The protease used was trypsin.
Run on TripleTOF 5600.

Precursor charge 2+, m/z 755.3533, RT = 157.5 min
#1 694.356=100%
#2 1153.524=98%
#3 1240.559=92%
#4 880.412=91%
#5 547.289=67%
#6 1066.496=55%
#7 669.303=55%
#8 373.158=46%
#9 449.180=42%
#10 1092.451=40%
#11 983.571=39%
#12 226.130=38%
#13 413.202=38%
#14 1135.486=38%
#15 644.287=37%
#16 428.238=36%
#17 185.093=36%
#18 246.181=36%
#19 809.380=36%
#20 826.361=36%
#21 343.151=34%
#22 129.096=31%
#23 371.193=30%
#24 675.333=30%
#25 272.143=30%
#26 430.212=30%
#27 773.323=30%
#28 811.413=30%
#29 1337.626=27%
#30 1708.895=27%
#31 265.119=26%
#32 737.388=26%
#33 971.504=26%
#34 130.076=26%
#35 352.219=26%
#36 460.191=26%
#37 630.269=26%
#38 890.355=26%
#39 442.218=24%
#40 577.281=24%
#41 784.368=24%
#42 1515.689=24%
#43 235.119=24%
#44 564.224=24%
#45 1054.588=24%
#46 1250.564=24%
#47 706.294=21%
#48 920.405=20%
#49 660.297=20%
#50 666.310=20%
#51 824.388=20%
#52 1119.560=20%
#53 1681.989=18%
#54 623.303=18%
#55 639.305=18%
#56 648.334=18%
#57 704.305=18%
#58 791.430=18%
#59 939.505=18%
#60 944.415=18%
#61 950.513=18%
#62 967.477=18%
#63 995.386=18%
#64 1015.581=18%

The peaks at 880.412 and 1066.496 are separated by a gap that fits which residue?
A gap of 186.084 fits tryptophan (W), residue mass 186.079.

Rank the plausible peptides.
TAPSSWADFWDVK
Estimated confidence: 99%
Could also be: none

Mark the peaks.
m/z 246.181: y2 +VK
m/z 547.289: y4 +WD
m/z 694.356: y5 +F
m/z 809.380: y6 +D
m/z 880.412: y7 +A
m/z 1066.496: y8 +W
m/z 1153.524: y9 +S
m/z 1240.559: y10 +S
m/z 1337.626: y11 +P
m/z 669.303: y11(2+)
m/z 660.297: y11-H2O(2+)
m/z 449.180: int. DFW

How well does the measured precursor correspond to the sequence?
The theoretical value, m/z 755.3541, yields a relative error of -1.0 ppm.

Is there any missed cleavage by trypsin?
None.

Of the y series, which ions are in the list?
y2, y4, y5, y6, y7, y8, y9, y10 and y11.

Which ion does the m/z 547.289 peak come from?
Assignment for m/z 547.289: y4, i.e. the last 4 residues (WDVK), charge 1+.